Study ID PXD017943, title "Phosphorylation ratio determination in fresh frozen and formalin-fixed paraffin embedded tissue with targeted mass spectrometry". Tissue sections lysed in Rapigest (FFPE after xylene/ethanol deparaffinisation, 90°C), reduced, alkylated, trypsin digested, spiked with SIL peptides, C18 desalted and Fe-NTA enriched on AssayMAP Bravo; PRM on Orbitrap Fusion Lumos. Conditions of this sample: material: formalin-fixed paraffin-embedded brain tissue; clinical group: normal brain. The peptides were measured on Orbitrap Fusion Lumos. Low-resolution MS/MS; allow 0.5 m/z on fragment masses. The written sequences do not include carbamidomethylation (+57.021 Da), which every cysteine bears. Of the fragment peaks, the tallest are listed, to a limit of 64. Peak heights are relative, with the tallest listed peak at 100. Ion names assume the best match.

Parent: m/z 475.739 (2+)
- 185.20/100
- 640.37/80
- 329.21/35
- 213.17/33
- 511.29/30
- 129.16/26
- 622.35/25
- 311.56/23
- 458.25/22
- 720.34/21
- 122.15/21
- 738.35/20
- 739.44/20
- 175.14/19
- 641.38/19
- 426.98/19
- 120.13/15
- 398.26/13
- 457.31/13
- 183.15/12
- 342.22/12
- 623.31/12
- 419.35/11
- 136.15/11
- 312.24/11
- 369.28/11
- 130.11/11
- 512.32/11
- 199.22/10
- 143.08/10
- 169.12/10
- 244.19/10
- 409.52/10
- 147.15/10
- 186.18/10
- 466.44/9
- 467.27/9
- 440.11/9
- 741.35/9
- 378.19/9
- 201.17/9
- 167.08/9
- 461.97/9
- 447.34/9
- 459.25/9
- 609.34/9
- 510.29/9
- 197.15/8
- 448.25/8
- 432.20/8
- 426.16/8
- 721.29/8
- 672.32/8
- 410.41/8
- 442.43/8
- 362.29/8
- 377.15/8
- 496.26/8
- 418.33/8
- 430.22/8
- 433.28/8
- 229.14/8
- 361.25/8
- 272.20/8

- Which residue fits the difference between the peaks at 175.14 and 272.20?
  The separation is 97.06, consistent with proline (P) at residue mass 97.05.

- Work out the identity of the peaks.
  y1 +R 175.14, y2 +P 272.20, y3 +G 329.21, y4 +S[+79.9663] 496.26, y5 +I 609.34, y6 +E 738.35, y7(2+) +V 419.35, b2 +LV 213.17, b3 +E 342.22, b5 +IS[+79.9663] 622.35, y4-H3PO4 398.26, y5-H3PO4 511.29, y6-H3PO4 640.37, y6-H2O 720.34, a2 185.20, parent-H3PO4(2+) 426.98, y5-H3PO4 iso1 512.32, b5 iso1 623.31, y6-H3PO4 iso1 641.38

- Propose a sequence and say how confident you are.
  1. LVEIS[+79.9663]GPR: 99%

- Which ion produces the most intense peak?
  The m/z 185.20 peak is a2, meaning the first 2 residues (LV), charge 1+, minus CO.

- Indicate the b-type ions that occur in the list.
  b2, b3 and b5.

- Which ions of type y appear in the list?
  y1, y2, y3, y4, y5, y6 and y7.

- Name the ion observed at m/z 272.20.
  m/z 272.20 = y2; the last 2 residues (PR), charge 1+.